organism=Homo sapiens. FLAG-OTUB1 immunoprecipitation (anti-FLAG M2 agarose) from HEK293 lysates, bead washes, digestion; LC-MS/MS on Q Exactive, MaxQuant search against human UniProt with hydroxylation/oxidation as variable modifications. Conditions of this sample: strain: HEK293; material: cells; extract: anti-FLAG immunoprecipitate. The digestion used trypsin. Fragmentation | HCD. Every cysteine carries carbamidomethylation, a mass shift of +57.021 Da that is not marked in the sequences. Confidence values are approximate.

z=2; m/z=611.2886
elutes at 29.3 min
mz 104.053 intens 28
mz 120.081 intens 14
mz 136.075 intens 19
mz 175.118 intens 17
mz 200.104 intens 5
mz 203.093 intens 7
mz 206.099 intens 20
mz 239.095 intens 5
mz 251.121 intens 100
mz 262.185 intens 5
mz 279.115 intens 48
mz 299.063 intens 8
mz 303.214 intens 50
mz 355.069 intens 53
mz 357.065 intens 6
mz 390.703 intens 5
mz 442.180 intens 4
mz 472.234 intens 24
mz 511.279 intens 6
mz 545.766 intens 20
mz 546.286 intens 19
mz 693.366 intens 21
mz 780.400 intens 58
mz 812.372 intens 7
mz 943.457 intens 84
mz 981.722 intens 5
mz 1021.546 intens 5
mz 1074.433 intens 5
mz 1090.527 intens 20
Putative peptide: MFYSFQDKR [99%]
Error: -1.8 ppm; Matched intensity: 77%; Backbone bonds with an ion: 6 of 8; Observed mass: 1220.563 Da; Order not fixed by the main ion series: F5-D7
Fragment assignments: 104.053 = immonium M, 120.081 = immonium F, 136.075 = immonium Y, 175.118 = y1, 251.121 = a2, 279.115 = b2, 303.214 = y2, 390.703 = y6²⁺, 442.180 = b3, 472.234 = y7²⁺, 545.766 = y8²⁺, 693.366 = y5, 780.400 = y6, 943.457 = y7, 1090.527 = y8